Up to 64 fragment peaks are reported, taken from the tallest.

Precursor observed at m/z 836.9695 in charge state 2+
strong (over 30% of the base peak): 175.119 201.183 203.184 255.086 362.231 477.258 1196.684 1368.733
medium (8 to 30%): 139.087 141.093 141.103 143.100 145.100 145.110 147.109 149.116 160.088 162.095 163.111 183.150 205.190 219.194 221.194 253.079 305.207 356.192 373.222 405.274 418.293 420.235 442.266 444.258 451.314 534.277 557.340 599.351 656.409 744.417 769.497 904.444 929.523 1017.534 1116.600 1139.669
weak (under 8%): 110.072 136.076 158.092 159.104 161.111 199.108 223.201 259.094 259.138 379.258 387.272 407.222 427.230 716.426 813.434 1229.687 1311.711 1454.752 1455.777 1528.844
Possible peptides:
1. (+304.21)-GDGPIC(+57.02)LVLAPTR | very strong
Modified residues: an iTRAQ 8-plex tag on the N-terminus and carbamidomethylation on C6
Calculated monoisotopic mass: 1671.9285 Da
Share of listed intensity explained: 46%
Bond coverage: 10 of 12
Order taken from the database: P4-I5, P11-T12
Marked peaks:
y1-NH3 158.09
y1 175.12
internal PT 199.11
y2-NH3 259.14
y3-NH3 356.19
b1 362.23
y3 373.22
y4-NH3 427.23
y4 444.26
b2 477.26
b3 534.28
y5 557.34
y6 656.41
a5 716.43
b5 744.42
y7 769.50
b6 904.44
y8 929.52
b7 1017.53
b8 1116.60
y10 1139.67
y11 1196.68
b9 1229.69
y12 1311.71

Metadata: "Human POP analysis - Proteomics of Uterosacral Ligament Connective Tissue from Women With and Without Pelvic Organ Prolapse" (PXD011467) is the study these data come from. The sample was taken from Homo sapiens. The peptides result from digestion with trypsin. MS instrument: Q Exactive.